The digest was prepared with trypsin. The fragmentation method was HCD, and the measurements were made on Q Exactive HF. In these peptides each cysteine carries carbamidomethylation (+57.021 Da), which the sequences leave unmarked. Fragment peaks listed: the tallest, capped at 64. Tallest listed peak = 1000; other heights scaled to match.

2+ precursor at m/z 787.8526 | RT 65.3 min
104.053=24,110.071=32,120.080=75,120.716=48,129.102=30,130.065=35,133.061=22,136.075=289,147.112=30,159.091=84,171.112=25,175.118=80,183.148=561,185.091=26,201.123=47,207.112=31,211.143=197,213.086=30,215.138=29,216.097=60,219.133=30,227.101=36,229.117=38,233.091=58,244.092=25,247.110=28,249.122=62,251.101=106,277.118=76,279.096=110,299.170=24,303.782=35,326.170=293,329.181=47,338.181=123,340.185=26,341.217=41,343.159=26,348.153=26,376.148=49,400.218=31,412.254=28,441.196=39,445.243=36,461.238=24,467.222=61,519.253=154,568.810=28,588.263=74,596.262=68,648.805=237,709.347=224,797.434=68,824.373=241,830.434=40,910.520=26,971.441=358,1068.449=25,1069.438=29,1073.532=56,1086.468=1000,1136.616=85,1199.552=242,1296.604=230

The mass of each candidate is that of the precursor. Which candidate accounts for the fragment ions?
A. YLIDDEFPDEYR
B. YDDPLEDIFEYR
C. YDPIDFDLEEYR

Answer: C (YDPIDFDLEEYR). Series b and y, matched ions: 3 for A, 7 for B and 13 for C.

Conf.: firm, 99%
Assigned peaks: 120.080 Imm-F; 136.075 Imm-Y; 175.118 y1; 183.148 internal PI-CO; 185.091 internal DP-CO; 201.123 internal ID-CO; 211.143 internal PI; 213.086 internal DP; 229.117 internal ID; 251.101 a2; 279.096 b2; 326.170 internal DPI; 338.181 y2; 348.153 a3; 376.148 b3; 441.196 internal DPID; 467.222 y3; 588.263 internal PIDFD; 596.262 y4; 648.805 y10^2; 709.347 y5; 824.373 y6; 971.441 y7; 1068.449 y8-H2O; 1069.438 y8-NH3; 1086.468 y8; 1199.552 y9; 1296.604 y10